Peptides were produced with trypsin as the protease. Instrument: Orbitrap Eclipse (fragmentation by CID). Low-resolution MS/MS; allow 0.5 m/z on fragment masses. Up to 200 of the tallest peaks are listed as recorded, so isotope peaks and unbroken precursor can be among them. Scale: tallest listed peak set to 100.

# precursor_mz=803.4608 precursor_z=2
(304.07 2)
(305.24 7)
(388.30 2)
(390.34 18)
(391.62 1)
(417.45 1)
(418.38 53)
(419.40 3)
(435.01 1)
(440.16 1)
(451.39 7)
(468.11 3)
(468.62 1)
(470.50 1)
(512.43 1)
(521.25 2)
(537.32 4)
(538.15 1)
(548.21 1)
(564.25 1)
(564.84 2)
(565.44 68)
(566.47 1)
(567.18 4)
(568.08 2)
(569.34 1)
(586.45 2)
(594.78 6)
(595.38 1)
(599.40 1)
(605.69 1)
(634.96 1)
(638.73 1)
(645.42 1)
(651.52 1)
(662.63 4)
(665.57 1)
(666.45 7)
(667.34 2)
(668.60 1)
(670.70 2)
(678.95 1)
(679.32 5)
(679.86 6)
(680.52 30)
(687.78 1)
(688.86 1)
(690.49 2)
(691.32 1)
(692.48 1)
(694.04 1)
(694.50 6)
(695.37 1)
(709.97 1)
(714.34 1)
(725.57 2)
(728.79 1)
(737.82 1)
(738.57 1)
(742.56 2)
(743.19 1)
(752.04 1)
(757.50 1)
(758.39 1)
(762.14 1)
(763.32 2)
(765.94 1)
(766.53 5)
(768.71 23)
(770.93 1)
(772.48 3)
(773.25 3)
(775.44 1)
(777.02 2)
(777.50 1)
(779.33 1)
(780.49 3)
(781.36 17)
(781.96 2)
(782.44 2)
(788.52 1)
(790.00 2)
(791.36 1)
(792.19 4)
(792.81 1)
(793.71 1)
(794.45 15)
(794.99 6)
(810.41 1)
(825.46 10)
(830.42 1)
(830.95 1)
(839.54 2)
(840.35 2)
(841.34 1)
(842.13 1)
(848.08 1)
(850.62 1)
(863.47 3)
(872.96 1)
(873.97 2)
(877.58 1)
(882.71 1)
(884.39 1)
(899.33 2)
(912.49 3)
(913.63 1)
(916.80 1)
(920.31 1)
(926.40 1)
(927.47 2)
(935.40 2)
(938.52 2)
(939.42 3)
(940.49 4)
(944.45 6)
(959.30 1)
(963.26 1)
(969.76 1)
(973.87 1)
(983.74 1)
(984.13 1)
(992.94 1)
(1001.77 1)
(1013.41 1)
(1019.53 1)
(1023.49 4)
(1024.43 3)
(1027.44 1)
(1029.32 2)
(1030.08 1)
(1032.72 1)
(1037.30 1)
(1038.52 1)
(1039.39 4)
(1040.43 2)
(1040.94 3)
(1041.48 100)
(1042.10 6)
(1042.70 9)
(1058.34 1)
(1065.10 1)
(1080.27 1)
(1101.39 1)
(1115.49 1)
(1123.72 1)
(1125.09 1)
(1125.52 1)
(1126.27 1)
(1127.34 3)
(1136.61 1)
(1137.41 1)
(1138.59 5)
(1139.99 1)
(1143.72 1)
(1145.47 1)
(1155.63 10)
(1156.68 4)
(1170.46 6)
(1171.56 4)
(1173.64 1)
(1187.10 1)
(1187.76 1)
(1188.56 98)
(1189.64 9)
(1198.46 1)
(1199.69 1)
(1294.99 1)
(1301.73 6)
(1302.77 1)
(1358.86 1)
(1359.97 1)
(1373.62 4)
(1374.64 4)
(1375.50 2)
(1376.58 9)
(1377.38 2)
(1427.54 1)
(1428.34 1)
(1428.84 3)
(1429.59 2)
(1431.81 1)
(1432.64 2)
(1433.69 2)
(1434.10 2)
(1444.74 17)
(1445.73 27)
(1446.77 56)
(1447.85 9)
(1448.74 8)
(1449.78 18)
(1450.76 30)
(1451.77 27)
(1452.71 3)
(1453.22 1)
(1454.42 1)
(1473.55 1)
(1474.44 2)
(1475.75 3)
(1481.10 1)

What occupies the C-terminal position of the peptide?
K (lysine).

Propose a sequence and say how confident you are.
1. [TMTpro]-IFPYSENK[TMTpro]	99%

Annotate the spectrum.
y(1) = 451.39, y(3) = 694.50, y(4) = 781.36, y(5) = 944.45, y(6) = 1041.48, y(7) = 1188.56, y(7)++ = 594.78, b(1) = 418.38, b(4) = 825.46, b(5) = 912.49, b(7) = 1155.63, b(7)-NH3 = 1138.59, a(1) = 390.34, a(2) = 537.32, y(2) or b(2) = 565.44, p-H2O++ = 794.45, b(1) M+1 = 419.40, y(3) M+1 = 695.37, b(5) M+1 = 913.63, b(7) M+1 = 1156.68, y(7) M+1 = 1189.64

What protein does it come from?
PC4 and SFRS1-interacting protein (Psip1, Q99JF8), residues 58 to 65.

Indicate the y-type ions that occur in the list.
y1, y3, y4, y5, y6 and y7.

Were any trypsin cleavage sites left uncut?
Missed sites: 0.